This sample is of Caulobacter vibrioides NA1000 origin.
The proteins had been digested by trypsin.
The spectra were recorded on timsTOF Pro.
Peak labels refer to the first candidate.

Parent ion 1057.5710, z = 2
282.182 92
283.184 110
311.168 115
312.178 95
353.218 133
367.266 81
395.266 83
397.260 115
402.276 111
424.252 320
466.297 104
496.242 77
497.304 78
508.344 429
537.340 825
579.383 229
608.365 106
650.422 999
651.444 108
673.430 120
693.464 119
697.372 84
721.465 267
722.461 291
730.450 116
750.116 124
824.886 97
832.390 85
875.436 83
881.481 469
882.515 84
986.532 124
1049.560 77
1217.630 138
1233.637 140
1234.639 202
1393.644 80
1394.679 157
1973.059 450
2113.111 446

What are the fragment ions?
282.182 int(PAL) | 311.168 b4 | 353.218 int(APAL) | 395.266 int(PALL) | 402.276 y4 | 424.252 b5 | 537.340 b6 | 579.383 int(PALLIA) | 650.422 b7 | 673.430 y7 | 693.464 a8 | 721.465 b8 | 730.450 y8 | 881.481 b9 | 986.532 y19 2+ | 1233.637 y12 | 1234.639 y12 M+1

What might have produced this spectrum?
AAPALLIAC[+57.0215]PEYNGGLTAALK (confidence 99%)

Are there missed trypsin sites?
The peptide contains none.

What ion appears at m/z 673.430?
The peak at m/z 673.430 belongs to y7, i.e. the last 7 residues (GLTAALK), charge 1+.

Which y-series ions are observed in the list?
y4, y7, y8, y12 and y19.

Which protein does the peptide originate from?
NADPH-dependent FMN reductase family protein (CCNA_01605, A0A0H3C714), residues 66 to 86.